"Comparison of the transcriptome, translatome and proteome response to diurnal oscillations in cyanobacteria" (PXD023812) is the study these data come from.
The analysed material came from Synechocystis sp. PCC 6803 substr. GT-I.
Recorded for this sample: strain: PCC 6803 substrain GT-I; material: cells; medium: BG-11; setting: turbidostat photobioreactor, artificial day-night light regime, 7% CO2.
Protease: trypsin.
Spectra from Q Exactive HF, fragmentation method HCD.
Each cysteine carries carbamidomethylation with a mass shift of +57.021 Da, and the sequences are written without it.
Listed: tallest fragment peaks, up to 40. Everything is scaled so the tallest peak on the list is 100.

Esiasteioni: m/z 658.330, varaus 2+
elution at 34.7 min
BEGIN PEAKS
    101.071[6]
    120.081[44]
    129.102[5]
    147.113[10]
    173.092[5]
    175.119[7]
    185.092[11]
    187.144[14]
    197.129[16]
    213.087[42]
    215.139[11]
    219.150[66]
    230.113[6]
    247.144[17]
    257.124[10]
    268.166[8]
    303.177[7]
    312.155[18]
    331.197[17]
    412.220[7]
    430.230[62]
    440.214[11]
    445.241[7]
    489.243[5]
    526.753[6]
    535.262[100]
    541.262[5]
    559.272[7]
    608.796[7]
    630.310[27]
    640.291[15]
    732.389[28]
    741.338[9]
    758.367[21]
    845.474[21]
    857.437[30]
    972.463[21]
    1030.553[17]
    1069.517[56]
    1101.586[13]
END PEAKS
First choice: VFPDVQAEPGEK
Conf.: 0.99
Formula: C59H90N14O20
Bonds covered: 9 of 11
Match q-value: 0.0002
Protein match: Sll0783 protein (sll0783, Q55950)
Position in protein: 22-33
Taxon: Synechocystis sp.
Precursor neutral mass: 1314.645 Da
Interpreted peaks:
535.262  y10++
219.150  a2+
430.230  y4+
1069.517  y10+
120.081  imm(F)
213.087  PD internal
857.437  y8+
630.310  y6+
972.463  y9+
758.367  y7+
312.155  PDV internal
247.144  b2+
640.291  PDVQAE internal
185.092  PD-CO internal
440.214  PDVQ internal
147.113  y1+
741.338  y7-NH3+
608.796  y11++
559.272  y5+
412.220  y4-H2O+
101.071  imm(Q)
526.753  y10-NH3++
129.102  y1-H2O+
541.262  y5-H2O+